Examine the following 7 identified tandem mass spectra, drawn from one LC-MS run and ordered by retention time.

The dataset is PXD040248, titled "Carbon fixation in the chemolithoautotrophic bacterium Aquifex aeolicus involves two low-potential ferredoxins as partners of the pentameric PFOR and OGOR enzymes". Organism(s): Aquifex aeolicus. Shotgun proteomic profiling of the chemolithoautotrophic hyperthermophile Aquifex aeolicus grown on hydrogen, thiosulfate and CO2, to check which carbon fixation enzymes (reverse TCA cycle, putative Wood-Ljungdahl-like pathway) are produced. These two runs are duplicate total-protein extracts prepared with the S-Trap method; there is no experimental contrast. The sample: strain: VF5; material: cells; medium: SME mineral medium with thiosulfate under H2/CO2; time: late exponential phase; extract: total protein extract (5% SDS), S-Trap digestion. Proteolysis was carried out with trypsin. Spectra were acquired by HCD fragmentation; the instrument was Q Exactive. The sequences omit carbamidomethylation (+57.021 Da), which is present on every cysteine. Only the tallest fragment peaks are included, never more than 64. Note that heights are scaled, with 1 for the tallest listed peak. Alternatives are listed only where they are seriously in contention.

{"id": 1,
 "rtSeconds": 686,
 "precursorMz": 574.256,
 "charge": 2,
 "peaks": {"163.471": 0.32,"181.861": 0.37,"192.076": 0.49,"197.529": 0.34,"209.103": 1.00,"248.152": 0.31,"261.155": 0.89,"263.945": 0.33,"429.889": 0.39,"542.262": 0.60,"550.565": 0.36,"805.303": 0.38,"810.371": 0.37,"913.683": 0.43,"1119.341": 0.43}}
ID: AHEM[Oxidation]SSIDNK [90%]
Precursor neutral mass: 1146.497 Da
Ions assigned: b2 (209.103), y2 (261.155), y7 (810.371)

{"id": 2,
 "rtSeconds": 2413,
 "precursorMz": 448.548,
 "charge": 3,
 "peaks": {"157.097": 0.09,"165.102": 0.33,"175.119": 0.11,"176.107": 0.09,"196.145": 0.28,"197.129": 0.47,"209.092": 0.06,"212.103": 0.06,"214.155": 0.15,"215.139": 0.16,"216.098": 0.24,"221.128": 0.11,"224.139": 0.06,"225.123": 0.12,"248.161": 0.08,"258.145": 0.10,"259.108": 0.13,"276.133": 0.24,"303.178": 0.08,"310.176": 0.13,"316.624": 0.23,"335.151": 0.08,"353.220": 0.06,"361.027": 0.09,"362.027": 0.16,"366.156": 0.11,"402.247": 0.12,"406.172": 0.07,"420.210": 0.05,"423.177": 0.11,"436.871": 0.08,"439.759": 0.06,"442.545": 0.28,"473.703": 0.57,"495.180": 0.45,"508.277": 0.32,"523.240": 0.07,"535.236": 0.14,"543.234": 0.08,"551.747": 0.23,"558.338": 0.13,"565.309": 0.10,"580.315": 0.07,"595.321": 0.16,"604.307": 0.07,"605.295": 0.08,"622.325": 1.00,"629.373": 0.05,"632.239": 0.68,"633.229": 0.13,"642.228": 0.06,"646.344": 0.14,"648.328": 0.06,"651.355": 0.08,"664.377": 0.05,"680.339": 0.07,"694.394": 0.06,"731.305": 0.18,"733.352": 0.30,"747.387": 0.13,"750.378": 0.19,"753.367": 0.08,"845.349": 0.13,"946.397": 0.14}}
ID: QLGVTNVHCCR [99%]
Precursor neutral mass: 1342.622 Da
Ions assigned: y1 (175.119), a2 (214.155), b2-H2O (224.139), b2-NH3 (225.123), int. GVT (258.145), y4^2+ (316.624), y2 (335.151), y5^2+ (366.156), y6^2+ (423.177), parent-H2O^3+ (442.545), y7^2+ (473.703), y3 (495.180), y8^2+ (523.240), y9-NH3^2+ (543.234), y9^2+ (551.747), b6-H2O (595.321), y4 (632.239), b7-H2O (694.394), y5 (731.305), y6 (845.349), y7 (946.397)

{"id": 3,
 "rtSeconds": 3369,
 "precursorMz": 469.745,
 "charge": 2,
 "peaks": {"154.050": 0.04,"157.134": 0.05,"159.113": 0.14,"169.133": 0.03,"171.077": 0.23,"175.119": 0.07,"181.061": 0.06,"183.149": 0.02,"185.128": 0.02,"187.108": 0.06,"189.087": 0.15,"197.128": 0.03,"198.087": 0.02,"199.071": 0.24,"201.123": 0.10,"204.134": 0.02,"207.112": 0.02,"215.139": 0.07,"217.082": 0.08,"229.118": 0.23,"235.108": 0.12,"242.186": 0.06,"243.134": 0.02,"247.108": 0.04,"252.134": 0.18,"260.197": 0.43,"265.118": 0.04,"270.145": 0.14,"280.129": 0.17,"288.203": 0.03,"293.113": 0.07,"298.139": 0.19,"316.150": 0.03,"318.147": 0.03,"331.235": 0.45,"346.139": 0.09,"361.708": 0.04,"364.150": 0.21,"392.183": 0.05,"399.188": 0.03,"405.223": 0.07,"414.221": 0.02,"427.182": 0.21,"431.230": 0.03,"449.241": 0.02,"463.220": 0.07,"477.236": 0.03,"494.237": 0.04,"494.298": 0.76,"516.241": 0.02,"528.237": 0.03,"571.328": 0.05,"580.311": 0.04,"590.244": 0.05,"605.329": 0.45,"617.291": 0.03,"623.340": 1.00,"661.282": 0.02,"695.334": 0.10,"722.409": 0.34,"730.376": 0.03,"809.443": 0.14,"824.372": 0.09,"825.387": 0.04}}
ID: ESVEYALK [99%]
Precursor neutral mass: 937.475 Da
Ions assigned: int. AL-CO (157.134), int. SV-CO (159.113), int. AL (185.128), int. SV (187.108), a2 (189.087), b2-H2O (199.071), int. VE-CO (201.123), int. YA-CO (207.112), b2 (217.082), int. VE (229.118), int. YA (235.108), y2-H2O (242.186), y2 (260.197), int. EY-CO (265.118), int. EY (293.113), b3-H2O (298.139), b3 (316.150), y3 (331.235), int. EYA-H2O (346.139), y6^2+ (361.708), int. EYA (364.150), int. VEY (392.183), y7^2+ (405.223), b4-H2O (427.182), int. VEYA (463.220), int. EYAL (477.236), y4 (494.298), b5-H2O (590.244), y5-H2O (605.329), y5 (623.340), b6-H2O (661.282), y6 (722.409), y7 (809.443)

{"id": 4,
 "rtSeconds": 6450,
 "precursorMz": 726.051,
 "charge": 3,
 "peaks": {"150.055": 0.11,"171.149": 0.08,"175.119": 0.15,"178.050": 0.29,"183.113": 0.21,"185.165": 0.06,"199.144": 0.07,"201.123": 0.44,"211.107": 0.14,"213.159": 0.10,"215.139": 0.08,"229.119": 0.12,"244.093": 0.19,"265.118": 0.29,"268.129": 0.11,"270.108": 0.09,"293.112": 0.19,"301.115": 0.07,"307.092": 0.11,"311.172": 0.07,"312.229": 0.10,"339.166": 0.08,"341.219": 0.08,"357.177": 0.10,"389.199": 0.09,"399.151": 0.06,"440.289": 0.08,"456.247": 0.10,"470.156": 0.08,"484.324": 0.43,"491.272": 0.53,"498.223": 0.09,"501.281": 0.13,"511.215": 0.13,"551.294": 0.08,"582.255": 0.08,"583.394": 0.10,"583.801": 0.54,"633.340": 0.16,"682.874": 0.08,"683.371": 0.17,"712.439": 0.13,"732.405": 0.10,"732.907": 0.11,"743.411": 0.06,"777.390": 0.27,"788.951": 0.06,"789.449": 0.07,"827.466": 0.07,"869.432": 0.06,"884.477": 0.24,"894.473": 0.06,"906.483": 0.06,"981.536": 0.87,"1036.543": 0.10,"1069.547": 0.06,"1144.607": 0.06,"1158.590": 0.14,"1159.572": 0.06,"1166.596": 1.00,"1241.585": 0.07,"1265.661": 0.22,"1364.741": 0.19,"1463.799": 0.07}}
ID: EVGADGALVVVPYYNKPTQR [99%]
Precursor neutral mass: 2175.131 Da
Ions assigned: y1 (175.119), a2 (201.123), b2-H2O (211.107), b2 (229.119), int. GAD (244.093), b3-H2O (268.129), int. GADG (301.115), int. LVV (312.229), b4-H2O (339.166), int. GALV (341.219), b4 (357.177), y4 (501.281), b6-H2O (511.215), b7-H2O (582.255), y9^2+ (583.801), y10^2+ (633.340), y11^2+ (682.874), y12^2+ (732.405), y12^2+ iso1 (732.907), y6 (743.411), y13^2+ (788.951), y13^2+ iso1 (789.449), y7 (906.483), y8 (1069.547), y9 (1166.596), y10 (1265.661), y11 (1364.741), y12 (1463.799)

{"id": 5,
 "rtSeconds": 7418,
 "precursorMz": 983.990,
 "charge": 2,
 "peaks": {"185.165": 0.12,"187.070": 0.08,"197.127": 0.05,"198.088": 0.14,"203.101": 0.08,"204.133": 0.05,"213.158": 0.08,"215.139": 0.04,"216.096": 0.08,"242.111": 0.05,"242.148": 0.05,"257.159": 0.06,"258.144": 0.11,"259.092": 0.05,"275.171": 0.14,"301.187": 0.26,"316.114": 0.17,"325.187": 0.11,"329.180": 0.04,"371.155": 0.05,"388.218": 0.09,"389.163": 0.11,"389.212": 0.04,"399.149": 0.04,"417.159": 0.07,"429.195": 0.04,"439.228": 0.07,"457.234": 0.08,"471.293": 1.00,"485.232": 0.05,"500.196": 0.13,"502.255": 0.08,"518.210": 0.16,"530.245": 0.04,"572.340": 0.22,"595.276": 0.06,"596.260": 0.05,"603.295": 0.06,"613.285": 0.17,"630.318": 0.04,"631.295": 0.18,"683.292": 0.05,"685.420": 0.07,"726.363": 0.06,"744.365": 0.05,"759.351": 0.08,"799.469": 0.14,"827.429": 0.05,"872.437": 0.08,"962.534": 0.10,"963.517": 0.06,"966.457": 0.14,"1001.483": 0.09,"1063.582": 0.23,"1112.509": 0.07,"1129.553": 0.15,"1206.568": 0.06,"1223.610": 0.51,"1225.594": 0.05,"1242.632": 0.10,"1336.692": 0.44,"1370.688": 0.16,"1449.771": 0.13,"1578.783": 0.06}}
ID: TTGEEILCTYNLTPVQK [99%]
Precursor neutral mass: 1965.965 Da
Ions assigned: int. GE (187.070), int. PV (197.127), b2 (203.101), int. LT (215.139), b3-H2O (242.111), y2-H2O (257.159), y2-NH3 (258.144), int. EE (259.092), y2 (275.171), int. GEE (316.114), int. PVQ (325.187), int. NLT (329.180), b4-H2O (371.155), b4 (389.163), int. TGEE (417.159), int. GEEI (429.195), y4 (471.293), b5-H2O (500.196), b5 (518.210), y5 (572.340), y10-H2O^2+ (603.295), b6-H2O (613.285), b6 (631.295), y6 (685.420), b7-H2O (726.363), b7 (744.365), y7 (799.469), y8 (962.534), y9 (1063.582), y10-NH3 (1206.568), y10 (1223.610), y11 (1336.692), y12 (1449.771)

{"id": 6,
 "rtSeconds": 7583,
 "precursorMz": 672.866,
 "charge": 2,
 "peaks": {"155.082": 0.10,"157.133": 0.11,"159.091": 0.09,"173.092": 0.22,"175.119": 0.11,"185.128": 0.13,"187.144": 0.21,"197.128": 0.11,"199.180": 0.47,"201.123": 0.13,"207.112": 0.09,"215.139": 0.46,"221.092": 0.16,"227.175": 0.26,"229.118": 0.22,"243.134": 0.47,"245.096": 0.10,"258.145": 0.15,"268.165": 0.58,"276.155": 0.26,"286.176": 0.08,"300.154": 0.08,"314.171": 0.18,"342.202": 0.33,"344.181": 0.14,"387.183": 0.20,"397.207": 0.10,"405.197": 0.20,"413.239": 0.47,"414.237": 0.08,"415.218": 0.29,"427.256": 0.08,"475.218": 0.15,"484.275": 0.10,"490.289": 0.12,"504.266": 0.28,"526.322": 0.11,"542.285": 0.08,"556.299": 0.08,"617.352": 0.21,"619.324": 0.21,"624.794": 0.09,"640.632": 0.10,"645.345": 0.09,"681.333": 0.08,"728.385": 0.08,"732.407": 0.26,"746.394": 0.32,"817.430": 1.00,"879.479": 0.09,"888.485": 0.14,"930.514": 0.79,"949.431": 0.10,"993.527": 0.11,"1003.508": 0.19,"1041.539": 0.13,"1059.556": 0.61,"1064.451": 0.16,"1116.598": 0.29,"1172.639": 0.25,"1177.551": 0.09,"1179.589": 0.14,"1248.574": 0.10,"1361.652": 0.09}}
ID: ATLEIAELVEEK [99%]
Precursor neutral mass: 1343.717 Da
Ions assigned: b2-H2O (155.082), int. IA-CO (157.133), b2 (173.092), int. IA (185.128), int. TL-CO (187.144), int. VE-CO (201.123), int. TL (215.139), int. VE (229.118), int. LE (243.134), y2-H2O (258.145), b3-H2O (268.165), y2 (276.155), b3 (286.176), int. EIA (314.171), int. ELV (342.202), int. TLE (344.181), y3-H2O (387.183), b4-H2O (397.207), y3 (405.197), int. AELV (413.239), b4 (415.218), int. LEIA (427.256), y4 (504.266), y5 (617.352), b7 (728.385), y6 (746.394), y7 (817.430), y8 (930.514), y9-H2O (1041.539), y9 (1059.556), y10 (1172.639)
Probably co-isolated: VPM[Oxidation]WQLAIDSGCHYVAR (3+), giving y1 (175.119), b2 (197.128), y5 (645.345), y8 (949.431), y9 (1064.451), y11 (1248.574)

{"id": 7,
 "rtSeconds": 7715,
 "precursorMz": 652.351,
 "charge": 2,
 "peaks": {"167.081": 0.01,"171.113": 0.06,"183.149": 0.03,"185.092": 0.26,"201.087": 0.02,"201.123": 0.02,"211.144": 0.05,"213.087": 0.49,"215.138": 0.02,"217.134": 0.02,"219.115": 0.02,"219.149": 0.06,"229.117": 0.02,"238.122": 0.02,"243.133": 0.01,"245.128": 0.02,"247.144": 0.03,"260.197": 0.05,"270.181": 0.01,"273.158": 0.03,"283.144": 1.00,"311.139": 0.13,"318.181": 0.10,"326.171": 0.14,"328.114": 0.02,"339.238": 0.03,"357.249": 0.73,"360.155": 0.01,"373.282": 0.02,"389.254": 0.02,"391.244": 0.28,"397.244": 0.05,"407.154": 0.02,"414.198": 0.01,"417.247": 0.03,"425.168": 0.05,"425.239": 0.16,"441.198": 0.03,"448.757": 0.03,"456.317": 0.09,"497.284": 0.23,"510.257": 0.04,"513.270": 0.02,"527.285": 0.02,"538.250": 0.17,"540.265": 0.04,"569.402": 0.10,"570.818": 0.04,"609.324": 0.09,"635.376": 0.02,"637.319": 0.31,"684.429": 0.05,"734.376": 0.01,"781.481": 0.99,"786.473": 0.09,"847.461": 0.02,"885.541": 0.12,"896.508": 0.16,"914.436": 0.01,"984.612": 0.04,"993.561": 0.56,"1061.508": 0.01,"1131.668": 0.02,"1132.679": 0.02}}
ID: YFPDPDLVPLK [99%]
Precursor neutral mass: 1302.687 Da
Ions assigned: int. PL-CO (183.149), int. PD-CO (185.092), int. DL-CO (201.123), int. PL (211.144), int. PD (213.087), int. FP-CO (217.134), int. DL (229.117), int. FP (245.128), y2 (260.197), a2 (283.144), b2 (311.139), int. PDL (326.171), int. DPD (328.114), y3-H2O (339.238), y3 (357.249), int. FPD (360.155), y7^2+ (391.244), int. PDPD (425.168), int. PDLV (425.239), int. DPDL (441.198), y8^2+ (448.757), y4 (456.317), y9^2+ (497.284), int. PDPDL (538.250), y5 (569.402), y10^2+ (570.818), int. PDLVPL (635.376), int. PDPDLV (637.319), y6 (684.429), y7 (781.481), y8 (896.508), y9 (993.561)